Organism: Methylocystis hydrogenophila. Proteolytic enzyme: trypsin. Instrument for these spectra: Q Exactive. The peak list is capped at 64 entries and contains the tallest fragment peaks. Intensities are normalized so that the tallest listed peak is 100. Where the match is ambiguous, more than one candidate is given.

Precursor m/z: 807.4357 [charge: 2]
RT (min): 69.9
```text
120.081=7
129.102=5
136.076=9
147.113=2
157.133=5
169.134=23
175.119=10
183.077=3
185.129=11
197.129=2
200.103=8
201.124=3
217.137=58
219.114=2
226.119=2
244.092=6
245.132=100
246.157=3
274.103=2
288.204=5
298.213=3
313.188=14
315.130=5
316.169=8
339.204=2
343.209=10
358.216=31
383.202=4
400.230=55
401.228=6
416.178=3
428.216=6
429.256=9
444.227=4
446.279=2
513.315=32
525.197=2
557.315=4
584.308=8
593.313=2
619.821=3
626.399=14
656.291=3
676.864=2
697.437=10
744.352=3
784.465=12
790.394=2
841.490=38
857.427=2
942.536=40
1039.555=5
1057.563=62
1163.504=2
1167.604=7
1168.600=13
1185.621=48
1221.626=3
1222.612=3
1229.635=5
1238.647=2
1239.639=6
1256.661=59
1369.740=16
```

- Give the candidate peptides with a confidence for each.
  1. LMIAQDTGSAIIGPAR (very strong, 99%)

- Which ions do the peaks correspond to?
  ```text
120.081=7 [n/a]
129.102=5 [n/a]
136.076=9 [n/a]
147.113=2 [n/a]
157.133=5 [internal-IA-28]
169.134=23 [n/a]
175.119=10 [y1]
183.077=3 [n/a]
185.129=11 [internal-IA]
197.129=2 [n/a]
200.103=8 [internal-AQ]
201.124=3 [n/a]
217.137=58 [a2]
219.114=2 [n/a]
226.119=2 [internal-GPA]
244.092=6 [internal-QD]
245.132=100 [b2]
246.157=3 [y2]
274.103=2 [internal-DTG]
288.204=5 [n/a]
298.213=3 [internal-AII]
313.188=14 [internal-IAQ]
315.130=5 [internal-AQD]
316.169=8 [internal-MIA]
339.204=2 [internal-IGPA]
343.209=10 [y3]
358.216=31 [b3]
383.202=4 [y4-17]
400.230=55 [y4]
401.228=6 [n/a]
416.178=3 [internal-AQDT]
428.216=6 [internal-IAQD]
429.256=9 [b4]
444.227=4 [internal-MIAQ]
446.279=2 [n/a]
513.315=32 [y5]
525.197=2 [n/a]
557.315=4 [b5]
584.308=8 [y12-18^2]
593.313=2 [y12^2]
619.821=3 [n/a]
626.399=14 [y6]
656.291=3 [n/a]
676.864=2 [y14-17^2]
697.437=10 [y7]
744.352=3 [n/a]
784.465=12 [y8]
790.394=2 [n/a]
841.490=38 [y9]
857.427=2 [n/a]
942.536=40 [y10]
1039.555=5 [y11-18]
1057.563=62 [y11]
1163.504=2 [n/a]
1167.604=7 [y12-18]
1168.600=13 [y12-17]
1185.621=48 [y12]
1221.626=3 [n/a]
1222.612=3 [n/a]
1229.635=5 [n/a]
1238.647=2 [y13-18]
1239.639=6 [y13-17]
1256.661=59 [y13]
1369.740=16 [y14]
```

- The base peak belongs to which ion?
  m/z 245.132, ion b2, the first 2 residues (LM), charge 1+.

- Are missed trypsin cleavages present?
  It has none.

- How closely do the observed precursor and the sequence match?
  Since the calculated m/z is 807.4376, the error works out to -2.4 ppm.

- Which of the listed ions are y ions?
  y1, y2, y3, y4, y5, y6, y7, y8, y9, y10, y11, y12, y13 and y14.